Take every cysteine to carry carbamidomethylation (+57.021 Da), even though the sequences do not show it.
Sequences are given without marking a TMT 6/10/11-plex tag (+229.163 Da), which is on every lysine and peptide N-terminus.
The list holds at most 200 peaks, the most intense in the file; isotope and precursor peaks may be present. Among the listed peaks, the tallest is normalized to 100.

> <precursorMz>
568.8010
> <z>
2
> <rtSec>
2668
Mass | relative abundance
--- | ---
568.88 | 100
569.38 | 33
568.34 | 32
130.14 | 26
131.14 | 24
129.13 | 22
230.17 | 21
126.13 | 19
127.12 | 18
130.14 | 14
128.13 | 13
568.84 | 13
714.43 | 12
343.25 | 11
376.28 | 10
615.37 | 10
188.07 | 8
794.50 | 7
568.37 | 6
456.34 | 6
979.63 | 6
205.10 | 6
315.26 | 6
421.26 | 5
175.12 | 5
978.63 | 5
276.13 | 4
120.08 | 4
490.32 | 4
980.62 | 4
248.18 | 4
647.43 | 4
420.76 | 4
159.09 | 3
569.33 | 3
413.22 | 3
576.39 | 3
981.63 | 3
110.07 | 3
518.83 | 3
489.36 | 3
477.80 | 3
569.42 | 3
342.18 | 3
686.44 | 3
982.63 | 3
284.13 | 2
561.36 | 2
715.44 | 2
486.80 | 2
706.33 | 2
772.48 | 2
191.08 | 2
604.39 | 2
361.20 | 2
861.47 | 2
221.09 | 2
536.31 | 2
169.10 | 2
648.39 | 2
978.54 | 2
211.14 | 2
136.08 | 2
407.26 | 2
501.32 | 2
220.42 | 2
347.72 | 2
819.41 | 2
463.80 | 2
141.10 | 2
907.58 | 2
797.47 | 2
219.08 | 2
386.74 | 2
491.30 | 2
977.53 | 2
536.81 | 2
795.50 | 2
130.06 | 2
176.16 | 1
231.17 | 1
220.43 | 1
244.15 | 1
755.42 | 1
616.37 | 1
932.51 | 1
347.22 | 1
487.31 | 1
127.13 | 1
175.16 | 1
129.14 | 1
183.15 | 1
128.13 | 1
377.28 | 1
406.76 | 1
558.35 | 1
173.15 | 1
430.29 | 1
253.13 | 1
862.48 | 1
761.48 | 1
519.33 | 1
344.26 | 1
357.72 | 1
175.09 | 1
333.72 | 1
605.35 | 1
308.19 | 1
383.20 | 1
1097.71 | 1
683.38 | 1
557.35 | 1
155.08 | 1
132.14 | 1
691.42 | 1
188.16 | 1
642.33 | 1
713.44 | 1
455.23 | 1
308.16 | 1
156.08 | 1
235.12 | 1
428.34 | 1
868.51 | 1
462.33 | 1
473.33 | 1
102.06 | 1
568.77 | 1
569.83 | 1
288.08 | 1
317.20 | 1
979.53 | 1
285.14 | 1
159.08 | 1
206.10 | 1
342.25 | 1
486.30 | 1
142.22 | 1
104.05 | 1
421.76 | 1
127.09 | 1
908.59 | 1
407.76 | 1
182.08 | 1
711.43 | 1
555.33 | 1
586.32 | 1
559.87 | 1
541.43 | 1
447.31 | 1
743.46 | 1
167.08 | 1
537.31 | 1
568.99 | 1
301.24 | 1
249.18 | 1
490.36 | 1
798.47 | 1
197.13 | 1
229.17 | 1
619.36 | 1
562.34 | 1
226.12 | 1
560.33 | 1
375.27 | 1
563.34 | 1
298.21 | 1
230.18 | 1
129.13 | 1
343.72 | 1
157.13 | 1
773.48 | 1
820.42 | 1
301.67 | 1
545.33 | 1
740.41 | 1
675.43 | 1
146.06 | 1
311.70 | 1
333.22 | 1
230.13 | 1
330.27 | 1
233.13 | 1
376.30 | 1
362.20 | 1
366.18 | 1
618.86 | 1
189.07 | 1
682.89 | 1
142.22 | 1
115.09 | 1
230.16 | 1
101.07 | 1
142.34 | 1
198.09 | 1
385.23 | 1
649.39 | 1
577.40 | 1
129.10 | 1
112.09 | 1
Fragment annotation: 130.14 tag reporter, 131.14 tag reporter, 129.13 tag reporter, 230.17 whole tag, 126.13 tag reporter, 127.12 tag reporter, 130.14 tag reporter, 128.13 tag reporter, 714.43 b6+, 615.37 b5+, 205.10 y1+, 276.13 y2+, 159.09 imm(W), 686.44 a6+, 715.44 b6+ M+1, 861.47 b7+, 501.32 b3+, 797.47 b7-CH4SO+, 536.81 p-CH4SO++, 231.17 whole tag M+1, 616.37 b5+ M+1, 932.51 b8+, 127.13 tag reporter, 129.14 tag reporter, 128.13 tag reporter, 558.35 b4+, 430.29 b2+, 862.48 b7+ M+1, 132.14 tag reporter M+1, 868.51 b8-CH4SO+, 473.33 a3+, 317.20 b1+, 206.10 y1+ M+1, 104.05 imm(M), 537.31 p-CH4SO++ M+1, 798.47 b7-CH4SO+ M+1, 129.13 tag reporter
What it could be:
1) SLAGGVM(ox)AW [99%]
Elemental formula: C48[13C]4H82N11[15N]O14S
Calculated monoisotopic mass: 1135.5899 Da
Error: -2.1 ppm
Matched intensity: 33%
Cleavages seen: 8 of 8
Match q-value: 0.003
Cleavage: one end was not made by the enzyme

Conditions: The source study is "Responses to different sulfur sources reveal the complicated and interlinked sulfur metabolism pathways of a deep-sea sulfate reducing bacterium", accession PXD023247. Derived from Oceanidesulfovibrio marinus. The sample: run type: fraction series; strain: CS1; material: cells. Enzyme: trypsin. Fragment spectra were generated by HCD and measured on Q Exactive Plus.